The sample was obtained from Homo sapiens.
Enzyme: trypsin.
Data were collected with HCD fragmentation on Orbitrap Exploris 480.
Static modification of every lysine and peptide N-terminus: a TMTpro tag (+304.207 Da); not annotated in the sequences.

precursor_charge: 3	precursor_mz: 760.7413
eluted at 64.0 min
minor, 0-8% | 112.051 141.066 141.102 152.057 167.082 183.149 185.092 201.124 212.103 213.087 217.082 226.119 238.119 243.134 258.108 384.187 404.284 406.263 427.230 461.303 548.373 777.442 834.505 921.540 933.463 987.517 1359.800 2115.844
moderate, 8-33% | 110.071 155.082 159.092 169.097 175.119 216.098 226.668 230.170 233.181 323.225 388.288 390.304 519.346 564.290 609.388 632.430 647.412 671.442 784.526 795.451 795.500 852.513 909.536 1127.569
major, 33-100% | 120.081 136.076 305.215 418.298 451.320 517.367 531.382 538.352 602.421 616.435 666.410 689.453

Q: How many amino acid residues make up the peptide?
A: Residue count: 17.

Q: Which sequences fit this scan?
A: TLLYNPFPPTNESDVIR
Chance of being right: 0.99

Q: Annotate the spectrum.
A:
120.081 → F immonium
136.076 → Y immonium
175.119 → y1
305.215 → intact tag
406.263 → b1
519.346 → b2
564.290 → y10 2+
632.430 → b3
795.500 → b4
909.536 → b5
933.463 → y8
1127.569 → y10

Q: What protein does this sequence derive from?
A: U3 small nucleolar RNA-associated protein 4 homolog (UTP4, Q969X6), residues 618 to 634.

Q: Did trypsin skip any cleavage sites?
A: The peptide contains none.